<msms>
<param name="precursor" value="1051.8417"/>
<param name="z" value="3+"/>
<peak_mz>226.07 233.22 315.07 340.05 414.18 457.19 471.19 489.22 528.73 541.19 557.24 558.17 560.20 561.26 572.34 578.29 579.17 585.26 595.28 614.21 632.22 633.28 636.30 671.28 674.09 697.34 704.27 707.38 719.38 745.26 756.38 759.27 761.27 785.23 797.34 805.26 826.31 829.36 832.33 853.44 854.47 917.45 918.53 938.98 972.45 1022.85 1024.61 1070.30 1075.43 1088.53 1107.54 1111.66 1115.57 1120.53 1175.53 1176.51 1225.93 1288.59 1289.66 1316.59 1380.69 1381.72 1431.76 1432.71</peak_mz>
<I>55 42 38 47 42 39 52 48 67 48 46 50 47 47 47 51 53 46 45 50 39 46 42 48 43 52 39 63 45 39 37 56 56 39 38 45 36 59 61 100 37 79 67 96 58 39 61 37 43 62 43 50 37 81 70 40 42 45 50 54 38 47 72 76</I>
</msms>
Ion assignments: {"y5": 489.22, "y6": 636.30, "y7": 707.38, "y9": 917.45, "y11": 1088.53, "y12": 1175.53, "y13": 1288.59, "y16 2+": 759.27, "y12 iso1": 1176.51}
Candidates, best first:
* QDIMSM(+15.99)VAPAGPMYQAGTLSGNPLAM(+15.99)TAGIK (low)
* QDIMSMVAPAGPM(+15.99)YQAGTLSGNPLAM(+15.99)TAGIK (very low)
* QDIM(+15.99)SMVAPAGPMYQAGTLSGNPLAM(+15.99)TAGIK (very low)
Organism: Trichodesmium erythraeum

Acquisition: This sample is of Trichodesmium erythraeum IMS101 origin. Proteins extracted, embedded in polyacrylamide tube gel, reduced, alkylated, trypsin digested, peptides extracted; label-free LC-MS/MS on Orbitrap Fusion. Conditions of this sample: strain: IMS101. Digestion: trypsin. Measurements were performed with Orbitrap Fusion as the instrument. Fragment m/z values are accurate only to about 0.5.